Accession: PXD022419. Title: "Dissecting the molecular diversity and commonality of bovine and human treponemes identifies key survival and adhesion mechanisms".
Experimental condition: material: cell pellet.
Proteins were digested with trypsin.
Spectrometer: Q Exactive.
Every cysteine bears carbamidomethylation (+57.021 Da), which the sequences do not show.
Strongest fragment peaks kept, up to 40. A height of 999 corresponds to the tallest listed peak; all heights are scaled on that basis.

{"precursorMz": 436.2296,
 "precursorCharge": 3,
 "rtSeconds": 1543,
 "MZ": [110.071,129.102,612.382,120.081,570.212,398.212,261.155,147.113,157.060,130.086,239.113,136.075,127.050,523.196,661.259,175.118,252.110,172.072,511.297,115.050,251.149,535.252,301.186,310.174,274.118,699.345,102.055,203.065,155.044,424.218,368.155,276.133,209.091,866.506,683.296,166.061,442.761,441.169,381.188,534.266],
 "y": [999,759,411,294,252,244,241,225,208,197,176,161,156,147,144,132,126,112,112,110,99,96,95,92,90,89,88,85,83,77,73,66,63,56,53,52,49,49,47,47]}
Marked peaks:
  147.113 y1
  261.155 y2
  398.212 y3
  511.297 y4
  866.506 y7
  203.065 b2
  441.169 b4
  570.212 b5
  683.296 b6
  129.102 y1-H2O
  130.086 y1-NH3
  381.188 y3-NH3
  368.155 int THE
  102.055 E immonium
  110.071 H immonium
Best match: SDTHEILLHNK [0.65]; SDTHEIILHNK [0.30]
The I/L forms fit the peaks equally well.